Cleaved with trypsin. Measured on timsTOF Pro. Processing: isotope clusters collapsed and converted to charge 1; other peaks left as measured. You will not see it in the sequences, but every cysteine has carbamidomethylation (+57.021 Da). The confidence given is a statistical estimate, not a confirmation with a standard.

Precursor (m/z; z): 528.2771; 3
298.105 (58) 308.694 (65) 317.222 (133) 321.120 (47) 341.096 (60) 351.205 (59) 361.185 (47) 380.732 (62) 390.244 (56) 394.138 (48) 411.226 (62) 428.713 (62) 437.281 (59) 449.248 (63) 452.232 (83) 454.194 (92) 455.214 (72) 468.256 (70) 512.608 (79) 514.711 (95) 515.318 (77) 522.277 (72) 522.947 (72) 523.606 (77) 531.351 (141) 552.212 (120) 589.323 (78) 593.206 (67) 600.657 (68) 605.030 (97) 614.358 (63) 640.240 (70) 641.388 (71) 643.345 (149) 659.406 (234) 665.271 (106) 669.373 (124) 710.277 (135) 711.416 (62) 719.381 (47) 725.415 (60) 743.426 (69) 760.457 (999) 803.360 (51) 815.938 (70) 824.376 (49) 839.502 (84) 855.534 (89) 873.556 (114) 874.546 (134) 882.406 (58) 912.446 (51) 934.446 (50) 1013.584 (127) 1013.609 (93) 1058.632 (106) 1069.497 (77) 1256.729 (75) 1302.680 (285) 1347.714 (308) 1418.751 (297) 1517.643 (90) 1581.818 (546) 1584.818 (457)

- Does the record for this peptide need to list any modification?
  Yes, the peptide carries hydroxyisobutyrylation on K10.

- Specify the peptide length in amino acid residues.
  Length: 13 residues.

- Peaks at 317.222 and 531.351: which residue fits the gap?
  Difference 214.129, in line with lysine (K) with hydroxyisobutyrylation (residue mass 214.132).

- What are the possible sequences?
  YVECSALTQK(hib)GLK (confidence 0.90)

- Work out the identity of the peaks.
  317.22 [y3], 380.73 [y6^2+], 437.28 [y7^2+], 522.28 [p-H2O^3+], 531.35 [y4], 552.21 [b4], 659.41 [y5], 710.28 [b6], 743.43 [y6-NH3], 760.46 [y6], 855.53 [y7-H2O], 873.56 [y7], 1013.61 [y9-H2O], 1302.68 [y11-H2O]

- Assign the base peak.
  Peak at m/z 760.457, assigned y6: the last 6 residues (TQKGLK), charge 1+.

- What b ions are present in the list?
  b4 and b6.

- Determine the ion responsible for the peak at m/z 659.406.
  That's y5 at m/z 659.406, in other words the last 5 residues (QKGLK), charge 1+.